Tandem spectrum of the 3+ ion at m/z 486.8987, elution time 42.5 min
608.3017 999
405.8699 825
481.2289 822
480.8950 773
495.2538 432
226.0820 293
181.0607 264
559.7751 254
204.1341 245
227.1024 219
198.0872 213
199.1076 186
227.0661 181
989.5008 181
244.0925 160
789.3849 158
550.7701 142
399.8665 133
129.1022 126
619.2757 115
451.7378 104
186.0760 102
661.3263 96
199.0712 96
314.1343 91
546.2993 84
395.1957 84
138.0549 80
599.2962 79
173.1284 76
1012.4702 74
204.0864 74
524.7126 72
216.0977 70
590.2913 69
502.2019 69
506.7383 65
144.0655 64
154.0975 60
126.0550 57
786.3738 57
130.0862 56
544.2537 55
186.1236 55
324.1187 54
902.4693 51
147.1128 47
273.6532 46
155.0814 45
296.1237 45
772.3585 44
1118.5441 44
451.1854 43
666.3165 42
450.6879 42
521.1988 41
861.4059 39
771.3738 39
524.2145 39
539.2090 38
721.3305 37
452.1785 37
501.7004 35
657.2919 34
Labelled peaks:
147.1128: y1
204.1341: y2
546.2993: y5
273.6532: y5(2+)
661.3263: y6
789.3849: y7
395.1957: y7(2+)
902.4693: y8
451.7378: y8(2+)
989.5008: y9
495.2538: y9(2+)
1118.5441: y10
559.7751: y10(2+)
608.3017: y11(2+)
405.8699: y11(3+)
244.0925: b2
129.1022: y1-H2O
130.0862: y1-NH3
186.1236: y2-H2O
771.3738: y7-H2O
772.3585: y7-NH3
550.7701: y10-H2O(2+)
599.2962: y11-H2O(2+)
226.0820: b2-H2O
227.0661: b2-NH3
324.1187: b3-NH3
452.1785: b4-H2O
539.2090: b5-H2O
619.2757: b11-H2O(2+)
216.0977: a2
480.8950: p-H2O(3+)
199.1076: internal PE-CO
227.1024: internal PE
296.1237: internal PES-H2O
314.1343: internal PES
481.2289: p-H2O(3+) isotope
Candidates:
  QDPESLQDRGEGK (secure)
Modifications: none
Chemical formula: C58H95N19O25
Precursor mass error: -0.3 ppm
Share of listed intensity explained: 78%
Backbone bonds with an ion: 9 of 12
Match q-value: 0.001
Species: Homo sapiens
Observed mass: 1457.674 Da
Termini: one end was not made by the enzyme

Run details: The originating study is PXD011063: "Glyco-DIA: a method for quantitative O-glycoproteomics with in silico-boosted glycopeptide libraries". Sampled organism(s): Homo sapiens. Conditions of this sample: material: serum; depletion: top 12 abundant proteins depleted; extract: Jacalin lectin enrichment (T/Tn glycopeptides), high-pH fractionated. The sample was digested using trypsin. Acquired on Orbitrap Fusion with HCD.